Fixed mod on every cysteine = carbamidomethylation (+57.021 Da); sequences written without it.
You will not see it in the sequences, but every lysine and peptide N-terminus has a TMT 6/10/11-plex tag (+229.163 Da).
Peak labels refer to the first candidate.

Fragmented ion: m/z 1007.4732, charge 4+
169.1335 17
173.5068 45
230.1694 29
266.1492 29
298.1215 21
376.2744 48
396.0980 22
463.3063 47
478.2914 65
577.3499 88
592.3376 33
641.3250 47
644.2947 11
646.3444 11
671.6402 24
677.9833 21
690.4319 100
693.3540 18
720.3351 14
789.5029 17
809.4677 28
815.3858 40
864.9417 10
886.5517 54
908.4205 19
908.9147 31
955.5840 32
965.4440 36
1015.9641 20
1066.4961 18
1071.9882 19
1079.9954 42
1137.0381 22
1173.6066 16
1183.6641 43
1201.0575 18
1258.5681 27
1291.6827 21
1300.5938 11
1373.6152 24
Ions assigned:
230.1694 tag ion
376.2744 y1
396.0980 PMS[+79.9663] internal
463.3063 y2
478.2914 y7-H3PO4++
577.3499 y3
592.3376 y9-H3PO4++
641.3250 y9++
690.4319 y4
693.3540 b10++
720.3351 b17+++
789.5029 y5
815.3858 b12++
886.5517 y6
908.4205 b14++
908.9147 b14++ isotope
965.4440 b15++
1015.9641 b16++
1079.9954 b17++
1183.6641 y9-H3PO4
1201.0575 b19++
1258.5681 b20++
1373.6152 b22++
Interpretation: MESLSSHRIDEDGENTQIEDTEPMS[+79.9663]PVLNSK
Est. probability: 99%
Chemical formula: C158[13C]8H271N42[15N]2O65PS2
Monoisotopic mass: 4025.8641 Da
Mass error: -0.1 ppm
Cleavages seen: 15 of 30
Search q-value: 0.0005

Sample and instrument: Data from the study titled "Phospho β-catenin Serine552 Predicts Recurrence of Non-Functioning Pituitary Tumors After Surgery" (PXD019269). This sample is of Homo sapiens origin. The sample: material: pituitary tumour tissue; clinical group: non-functioning pituitary tumour; extract: TiO2 phosphopeptide enrichment; tmt channels: non-invasive/non-recurrent (126), invasive (127, 129), recurrent (130); fraction: bRPLC fraction 12. enzyme=trypsin. The instrument in this experiment was LTQ Orbitrap; ions were fragmented by HCD.